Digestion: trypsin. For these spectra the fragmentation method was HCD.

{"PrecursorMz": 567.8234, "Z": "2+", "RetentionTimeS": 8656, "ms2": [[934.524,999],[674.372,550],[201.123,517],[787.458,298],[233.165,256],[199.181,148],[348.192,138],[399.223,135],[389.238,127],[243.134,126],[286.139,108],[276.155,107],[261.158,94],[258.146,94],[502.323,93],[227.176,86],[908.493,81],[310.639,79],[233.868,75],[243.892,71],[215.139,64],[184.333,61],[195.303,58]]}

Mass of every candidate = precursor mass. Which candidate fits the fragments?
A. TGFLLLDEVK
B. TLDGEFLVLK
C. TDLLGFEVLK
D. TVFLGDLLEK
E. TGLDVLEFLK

Candidate D.

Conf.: confident, 99%
Fragment matches:
mz,ion
934.52,y(8)
674.37,y(6)
201.12,b(2)
787.46,y(7)
233.17,int. FL-CO
199.18,int. LL-CO
348.19,b(3)
399.22,int. LGDL
389.24,y(3)
243.13,int. LE
286.14,int. LGD
276.16,y(2)
261.16,int. FL
258.15,y(2)-H2O
502.32,y(4)
227.18,int. LL
215.14,int. LE-CO